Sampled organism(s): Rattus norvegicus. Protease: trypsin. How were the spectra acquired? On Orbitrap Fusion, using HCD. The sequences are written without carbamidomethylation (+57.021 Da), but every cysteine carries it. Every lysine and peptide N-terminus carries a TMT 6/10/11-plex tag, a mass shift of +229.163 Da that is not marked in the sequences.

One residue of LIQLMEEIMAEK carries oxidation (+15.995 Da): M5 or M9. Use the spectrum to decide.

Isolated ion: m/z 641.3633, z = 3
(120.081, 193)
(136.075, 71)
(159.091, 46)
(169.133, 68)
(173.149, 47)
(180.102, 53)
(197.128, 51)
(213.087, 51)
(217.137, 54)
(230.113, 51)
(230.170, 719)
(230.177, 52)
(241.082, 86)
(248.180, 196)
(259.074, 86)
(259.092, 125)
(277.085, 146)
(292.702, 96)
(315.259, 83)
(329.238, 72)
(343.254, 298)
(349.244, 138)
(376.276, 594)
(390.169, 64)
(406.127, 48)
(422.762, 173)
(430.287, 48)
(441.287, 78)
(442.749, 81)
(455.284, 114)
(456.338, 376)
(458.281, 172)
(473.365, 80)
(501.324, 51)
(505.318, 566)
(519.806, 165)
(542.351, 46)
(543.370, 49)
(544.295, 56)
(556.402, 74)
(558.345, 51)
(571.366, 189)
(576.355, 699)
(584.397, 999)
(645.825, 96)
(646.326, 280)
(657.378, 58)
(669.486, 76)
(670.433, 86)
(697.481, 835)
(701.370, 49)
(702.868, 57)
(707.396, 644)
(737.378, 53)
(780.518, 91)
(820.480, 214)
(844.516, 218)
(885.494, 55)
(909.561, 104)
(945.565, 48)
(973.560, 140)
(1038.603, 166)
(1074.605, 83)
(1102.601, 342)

The modification is located at M5, i.e. LIQLM[+15.9949]EEIMAEK. Fits M5, not M9: y4 at 707.396, b5 at 844.516 and b7 at 1102.601.

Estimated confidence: 99%
Identified fragments: 230.170 is tag ion, 241.082 is internal EE-H2O, 259.074 is internal M[+15.9949]E-H2O, 259.092 is internal EE, 277.085 is internal M[+15.9949]E, 315.259 is a1, 343.254 is b1, 376.276 is y1, 390.169 is internal LM[+15.9949]E, 406.127 is internal M[+15.9949]EE, 456.338 is b2, 505.318 is y2, 556.402 is a3, 558.345 is y3-H2O, 576.355 is y3, 584.397 is b3, 669.486 is a4, 697.481 is b4, 707.396 is y4, 780.518 is b5-CH4SO, 820.480 is y5, 844.516 is b5, 909.561 is b6-CH4SO, 945.565 is a6, 973.560 is b6, 1038.603 is b7-CH4SO, 1074.605 is a7, 1102.601 is b7